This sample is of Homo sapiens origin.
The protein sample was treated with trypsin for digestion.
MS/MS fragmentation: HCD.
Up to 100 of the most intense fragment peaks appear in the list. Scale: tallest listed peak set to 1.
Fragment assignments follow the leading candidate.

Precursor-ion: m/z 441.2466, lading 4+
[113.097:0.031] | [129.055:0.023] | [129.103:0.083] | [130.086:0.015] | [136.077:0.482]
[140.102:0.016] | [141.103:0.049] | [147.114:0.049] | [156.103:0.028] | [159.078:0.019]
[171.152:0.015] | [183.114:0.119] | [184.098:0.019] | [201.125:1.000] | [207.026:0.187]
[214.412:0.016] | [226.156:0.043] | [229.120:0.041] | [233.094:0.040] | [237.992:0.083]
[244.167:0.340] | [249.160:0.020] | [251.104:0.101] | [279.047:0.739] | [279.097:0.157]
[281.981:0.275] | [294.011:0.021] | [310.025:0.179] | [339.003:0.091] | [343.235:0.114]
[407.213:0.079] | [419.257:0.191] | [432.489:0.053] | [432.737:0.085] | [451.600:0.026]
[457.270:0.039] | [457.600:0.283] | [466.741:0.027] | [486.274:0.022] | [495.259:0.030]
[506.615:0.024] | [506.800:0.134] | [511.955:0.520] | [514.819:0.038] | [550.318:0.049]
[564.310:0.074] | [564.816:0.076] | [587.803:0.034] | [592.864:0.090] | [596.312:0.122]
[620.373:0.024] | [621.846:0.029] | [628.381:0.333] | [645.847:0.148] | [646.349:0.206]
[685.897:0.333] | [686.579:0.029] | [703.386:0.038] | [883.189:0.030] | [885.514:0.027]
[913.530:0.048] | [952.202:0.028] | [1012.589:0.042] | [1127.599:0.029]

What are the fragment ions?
[(129.103, "y(1)-H2O+"), (130.086, "y(1)-NH3+"), (136.077, "imm. Y"), (147.114, "y(1)+"), (159.078, "int. GT"), (201.125, "a(2)+"), (226.156, "y(2)-H2O+"), (229.120, "b(2)+"), (244.167, "y(2)+"), (251.104, "int. YD-CO"), (279.097, "int. YD"), (343.235, "y(3)+"), (419.257, "y(12)+++"), (457.600, "y(13)+++"), (511.955, "y(14)+++"), (514.819, "y(9)++"), (564.816, "b(10)-H2O++"), (592.864, "y(11)++"), (628.381, "y(12)++"), (685.897, "y(13)++")]

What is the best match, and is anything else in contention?
  DLYDAGVKRKGTDVPK, probability 99%

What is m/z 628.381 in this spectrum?
That peak, m/z 628.381, is y(12)++: the last 12 residues (AGVKRKGTDVPK), charge 2+.

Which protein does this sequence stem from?
Annexin A2 (ANXA2, P07355), residues 197 to 212; number of other genes with the same peptide: 1.

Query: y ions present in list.
y1, y2, y3, y9, y11, y12, y13 and y14.